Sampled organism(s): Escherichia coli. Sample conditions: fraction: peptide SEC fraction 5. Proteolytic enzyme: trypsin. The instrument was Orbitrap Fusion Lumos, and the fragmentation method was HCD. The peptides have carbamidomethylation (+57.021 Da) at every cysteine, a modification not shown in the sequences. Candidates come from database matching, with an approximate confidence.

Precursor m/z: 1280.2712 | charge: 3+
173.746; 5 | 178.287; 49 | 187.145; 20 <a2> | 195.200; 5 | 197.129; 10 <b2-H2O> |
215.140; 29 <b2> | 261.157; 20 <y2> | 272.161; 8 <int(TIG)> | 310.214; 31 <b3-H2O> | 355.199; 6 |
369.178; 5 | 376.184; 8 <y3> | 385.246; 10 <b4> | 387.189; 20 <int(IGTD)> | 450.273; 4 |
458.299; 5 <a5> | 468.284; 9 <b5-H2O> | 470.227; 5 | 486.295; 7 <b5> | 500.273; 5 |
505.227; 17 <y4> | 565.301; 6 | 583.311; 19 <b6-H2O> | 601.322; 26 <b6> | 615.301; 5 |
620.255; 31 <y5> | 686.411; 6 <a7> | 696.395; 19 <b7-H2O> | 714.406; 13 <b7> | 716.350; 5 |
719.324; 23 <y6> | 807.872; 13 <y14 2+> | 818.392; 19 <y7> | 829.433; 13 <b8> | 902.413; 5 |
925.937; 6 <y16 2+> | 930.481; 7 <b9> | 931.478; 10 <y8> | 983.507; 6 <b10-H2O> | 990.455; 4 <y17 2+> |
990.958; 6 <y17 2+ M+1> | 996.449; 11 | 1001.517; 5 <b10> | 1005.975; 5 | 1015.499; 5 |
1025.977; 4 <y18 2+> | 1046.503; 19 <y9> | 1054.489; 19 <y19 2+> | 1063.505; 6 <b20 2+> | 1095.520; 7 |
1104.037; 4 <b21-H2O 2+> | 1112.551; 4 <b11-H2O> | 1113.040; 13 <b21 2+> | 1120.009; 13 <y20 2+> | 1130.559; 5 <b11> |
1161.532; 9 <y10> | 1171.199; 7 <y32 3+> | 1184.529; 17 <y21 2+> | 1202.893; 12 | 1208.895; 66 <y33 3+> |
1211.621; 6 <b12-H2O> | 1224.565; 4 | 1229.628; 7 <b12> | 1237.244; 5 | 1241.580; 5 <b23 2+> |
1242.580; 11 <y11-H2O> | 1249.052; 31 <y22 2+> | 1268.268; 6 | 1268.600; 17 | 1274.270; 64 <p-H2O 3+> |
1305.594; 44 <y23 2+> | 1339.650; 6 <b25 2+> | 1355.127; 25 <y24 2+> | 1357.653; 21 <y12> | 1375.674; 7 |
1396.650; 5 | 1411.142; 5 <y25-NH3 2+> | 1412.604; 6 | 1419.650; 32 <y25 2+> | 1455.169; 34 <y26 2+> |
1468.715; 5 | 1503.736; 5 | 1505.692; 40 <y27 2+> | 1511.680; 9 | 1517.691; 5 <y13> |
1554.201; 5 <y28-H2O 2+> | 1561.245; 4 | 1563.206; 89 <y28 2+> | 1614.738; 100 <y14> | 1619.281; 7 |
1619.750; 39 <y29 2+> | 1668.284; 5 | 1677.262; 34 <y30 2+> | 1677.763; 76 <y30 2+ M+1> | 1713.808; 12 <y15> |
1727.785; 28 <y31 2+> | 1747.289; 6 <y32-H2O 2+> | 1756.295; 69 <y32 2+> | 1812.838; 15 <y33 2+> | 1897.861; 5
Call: LTIGTDIDTAEVLEEMGAEHVPCPVDDIVVDEDNK
Estimated confidence: 99%
Could also be: none found
Modifications: only the fixed ones | Calculated monoisotopic mass: 3837.7812 Da | Error: +2.7 ppm | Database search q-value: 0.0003 | Protein match: Glyoxalase ElbB (elbB, P0ABU5) | Protein positions: 151-185 | Precursor neutral mass: 3837.792 Da | Order not shown by the fragments: L1-T2, P24-V25, N34-K35